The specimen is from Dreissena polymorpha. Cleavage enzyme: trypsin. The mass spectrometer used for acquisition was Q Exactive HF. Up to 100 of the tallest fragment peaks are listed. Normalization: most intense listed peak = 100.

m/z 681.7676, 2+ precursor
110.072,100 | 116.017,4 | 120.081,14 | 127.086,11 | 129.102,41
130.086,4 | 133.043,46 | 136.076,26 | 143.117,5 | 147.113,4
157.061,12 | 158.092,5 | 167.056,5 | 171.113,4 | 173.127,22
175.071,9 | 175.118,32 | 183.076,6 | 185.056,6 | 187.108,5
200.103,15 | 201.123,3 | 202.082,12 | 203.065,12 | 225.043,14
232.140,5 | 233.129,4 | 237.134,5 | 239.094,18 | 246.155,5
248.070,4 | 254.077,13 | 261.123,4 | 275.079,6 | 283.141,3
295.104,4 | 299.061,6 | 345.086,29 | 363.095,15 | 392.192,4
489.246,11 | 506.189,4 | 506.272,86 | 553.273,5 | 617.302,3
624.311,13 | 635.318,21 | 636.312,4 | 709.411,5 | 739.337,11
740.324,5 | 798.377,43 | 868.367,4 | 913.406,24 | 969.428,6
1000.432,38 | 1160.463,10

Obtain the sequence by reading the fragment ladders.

From precursor m/z 681.7676 and charge 2+, the neutral mass comes to 1361.521 Da.

y-ion ladder, read starting at the C-terminus, from H2O plus a proton (19.018):
y1 175.118: +156.100 = R
y2 246.155: +71.037 = A
y4 506.272: +260.117 = a gap consistent with L/I + M(+15.99), or P + Y
y5 635.318: +129.046 = E
y6 798.377: +163.059 = Y
y7 913.406: +115.029 = D
y8 1000.432: +87.026 = S
y9 1160.463: +160.031 = C(+57.02)
The last y ion falls 202.06 short of MH+, which corresponds to a gap consistent with A + M, or D + S

b ions: N-terminus first, starting mass one proton (1.007):
b2 203.065: +202.058 = a gap consistent with A + M, or D + S
b3 363.095: +160.030 = C(+57.02)

What the steps support is [202.058 Da]C[Carbamidomethyl]SDYE[260.117 Da]AR; they leave the rest open.

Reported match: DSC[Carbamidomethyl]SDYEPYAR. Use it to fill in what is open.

- DS: calculated 202.059, observed 202.058
- PY: calculated 260.116, observed 260.117
Peptide mass: 1361.519 Da (calculated).

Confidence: almost certain, 99%
Annotation: 506.272 -> y4; 133.043 -> Imm-C(cam); 798.377 -> y6; 1000.432 -> y8; 175.118 -> y1; 345.086 -> b3-18; 136.076 -> Imm-Y; 913.406 -> y7; 635.318 -> y5; 363.095 -> b3; 203.065 -> b2; 489.246 -> y4-17; 1160.463 -> y9; 175.071 -> a2; 185.056 -> b2-18; 158.092 -> y1-17; 246.155 -> y2; 248.070 -> SC[Carbamidomethyl] internal; 233.129 -> PY-28 internal; 392.192 -> y3-17; 261.123 -> PY internal; 617.302 -> y5-18